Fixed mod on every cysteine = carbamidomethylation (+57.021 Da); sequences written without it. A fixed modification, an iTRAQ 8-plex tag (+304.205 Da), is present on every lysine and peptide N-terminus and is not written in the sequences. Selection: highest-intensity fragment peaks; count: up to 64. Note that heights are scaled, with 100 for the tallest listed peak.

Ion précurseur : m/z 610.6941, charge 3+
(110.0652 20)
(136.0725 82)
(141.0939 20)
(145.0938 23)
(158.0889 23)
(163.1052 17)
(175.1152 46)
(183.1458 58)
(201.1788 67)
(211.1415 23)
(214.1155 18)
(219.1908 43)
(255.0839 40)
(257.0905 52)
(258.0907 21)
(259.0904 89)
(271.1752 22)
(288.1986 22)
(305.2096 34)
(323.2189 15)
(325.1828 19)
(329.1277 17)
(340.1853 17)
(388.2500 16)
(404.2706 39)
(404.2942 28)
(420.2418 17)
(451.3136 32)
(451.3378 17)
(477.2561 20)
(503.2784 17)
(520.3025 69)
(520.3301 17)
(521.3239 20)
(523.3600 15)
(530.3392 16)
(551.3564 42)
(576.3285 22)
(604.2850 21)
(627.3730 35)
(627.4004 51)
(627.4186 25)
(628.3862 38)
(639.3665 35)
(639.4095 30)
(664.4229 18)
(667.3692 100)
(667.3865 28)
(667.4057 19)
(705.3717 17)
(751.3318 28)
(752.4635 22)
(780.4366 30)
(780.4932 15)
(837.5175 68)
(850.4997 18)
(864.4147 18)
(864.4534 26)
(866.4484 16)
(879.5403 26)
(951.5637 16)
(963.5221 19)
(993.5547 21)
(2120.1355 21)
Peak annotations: 288.1986 is y2 +LR, 530.3392 is y4 +IE, 627.3730 is y5 +P, 837.5175 is y7 +PL, 951.5637 is y8 +N, 520.3025 is b2 +TN, 667.3692 is b3 +F, 879.5403 is b5 +IV, 993.5547 is b6 +N, 271.1752 is y2-NH3, 503.2784 is b2-NH3, 639.3665 is a3, 340.1853 is int. PIE, 305.2096 is tag ion
Call: TNFIVNPLPIELR (confidence 0.99)
Precursor error: -6.2 ppm; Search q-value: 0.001; Neutral mass: 1829.060 Da

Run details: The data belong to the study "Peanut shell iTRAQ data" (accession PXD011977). The biological source of the sample is Arachis hypogaea. The digest was prepared with trypsin. Data were collected on TripleTOF 5600.